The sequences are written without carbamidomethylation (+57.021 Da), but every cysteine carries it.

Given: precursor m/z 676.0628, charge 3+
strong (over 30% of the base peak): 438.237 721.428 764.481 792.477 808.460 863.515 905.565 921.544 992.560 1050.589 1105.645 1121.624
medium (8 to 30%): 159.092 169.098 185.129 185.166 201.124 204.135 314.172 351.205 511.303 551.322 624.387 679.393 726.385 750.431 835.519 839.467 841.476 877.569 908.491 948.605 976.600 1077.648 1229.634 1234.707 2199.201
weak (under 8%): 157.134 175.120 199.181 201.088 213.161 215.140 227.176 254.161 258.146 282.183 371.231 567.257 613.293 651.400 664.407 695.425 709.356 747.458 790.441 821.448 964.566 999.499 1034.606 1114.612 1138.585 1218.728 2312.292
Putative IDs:
  RPKEPAILAEISGIISFGK | confident
Mods: none | Error: +2.1 ppm | Share of listed intensity explained: 74% | Cleavages seen: 14 of 18 | Protein's organism: Enterobacter cloacae | Measured neutral mass: 2025.167 Da | Residues the ladder does not order: R1-P2, K3-E4, P5-A6, G18-K19
Peak identities: 808.460 y8 | 792.477 b7 | 1105.645 b10 | 721.428 y7 | 764.481 a7 | 921.544 y9 | 1121.624 y11 | 1050.589 y10 | 438.237 y4 | 905.565 b8 | 877.569 a8 | 679.393 b6 | 551.322 y5 | 976.600 b9 | 351.205 y3 | 1077.648 a10 | 1234.707 y12 | 201.124 internal-IS | 204.135 y2 | 948.605 a9 | 511.303 b4 | 169.098 internal-PA | 314.172 internal-LAE | 185.129 internal-AI | 651.400 a6 | 1218.728 b11 | 199.181 internal-IL-CO | 664.407 y6 | 201.088 internal-AE | 282.183 internal-PAI | 371.231 internal-ISGI | 258.146 internal-KE | 254.161 b2 | 157.134 internal-AI-CO | 227.176 internal-IL

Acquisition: organism=Enterobacter cloacae. Sample details: strain: ATCC 23355; material: cell lysate; extract: streptavidin enrichment of click-labelled proteins. Enzyme: trypsin. The mass spectrometer was Q Exactive Plus. Peaks come from MaxQuant's processed lists, in which most multiply charged fragments are given as 1+.